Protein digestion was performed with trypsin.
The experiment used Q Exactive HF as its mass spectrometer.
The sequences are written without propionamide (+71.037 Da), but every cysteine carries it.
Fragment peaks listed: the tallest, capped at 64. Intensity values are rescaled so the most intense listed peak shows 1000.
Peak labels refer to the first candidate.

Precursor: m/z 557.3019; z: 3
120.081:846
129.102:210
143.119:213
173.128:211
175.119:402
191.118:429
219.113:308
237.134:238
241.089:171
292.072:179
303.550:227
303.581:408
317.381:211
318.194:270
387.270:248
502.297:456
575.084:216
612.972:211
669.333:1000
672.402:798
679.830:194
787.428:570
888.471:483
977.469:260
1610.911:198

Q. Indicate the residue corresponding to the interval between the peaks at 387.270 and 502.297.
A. It works out to 115.027, which fits aspartate (D) (residue mass 115.027).

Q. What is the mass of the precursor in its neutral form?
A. 1668.884 Da, calculated as (m/z − 1.00728) × 3.

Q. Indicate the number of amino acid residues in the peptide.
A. A total of 15 residues.

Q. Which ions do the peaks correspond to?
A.
mz,ion
175.12,y1
387.27,y3
502.30,y4
672.40,y6
787.43,y7
888.47,y8
237.13,b2
669.33,b6
318.19,b3-H2O
120.08,imm. F

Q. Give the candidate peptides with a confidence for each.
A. HVVFGEITDGLDVLR
Probability: 0.99

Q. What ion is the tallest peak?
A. The m/z 669.333 peak is b6, meaning the first 6 residues (HVVFGE), charge 1+.